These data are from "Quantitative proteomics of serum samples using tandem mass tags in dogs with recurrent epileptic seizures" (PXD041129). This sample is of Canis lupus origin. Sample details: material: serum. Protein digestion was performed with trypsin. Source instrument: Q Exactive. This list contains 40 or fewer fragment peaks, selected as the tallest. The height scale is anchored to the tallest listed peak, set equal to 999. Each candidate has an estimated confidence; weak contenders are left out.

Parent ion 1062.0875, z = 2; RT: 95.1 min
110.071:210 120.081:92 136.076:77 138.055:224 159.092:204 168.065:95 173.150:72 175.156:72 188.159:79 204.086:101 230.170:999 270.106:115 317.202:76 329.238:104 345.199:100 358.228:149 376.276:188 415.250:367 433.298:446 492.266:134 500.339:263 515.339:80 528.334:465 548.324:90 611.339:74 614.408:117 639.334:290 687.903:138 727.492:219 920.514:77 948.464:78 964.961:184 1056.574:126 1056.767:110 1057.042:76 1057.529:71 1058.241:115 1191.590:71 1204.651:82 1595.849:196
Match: [TMT6plex]-QGIPFFGQVQLMDGK[TMT6plex], probability 0.99
PTMs: a TMT 6/10/11-plex tag on the N-terminus and a TMT 6/10/11-plex tag on K15
Monoisotopic mass: 2122.1651 Da
Explained intensity: 50%
Backbone bonds with an ion: 8 of 14
Taxon: Canis lupus
Order not fixed by the main ion series: P4-F6, G7-V9, Q10-M12
Fragment matches:
376.276,y1
433.298,y2
548.324,y3
920.514,y6
1204.651,y9
1595.849,y12
358.228,b1
415.250,b2
528.334,b3
500.339,a3
120.081,imm F
230.170,intact tag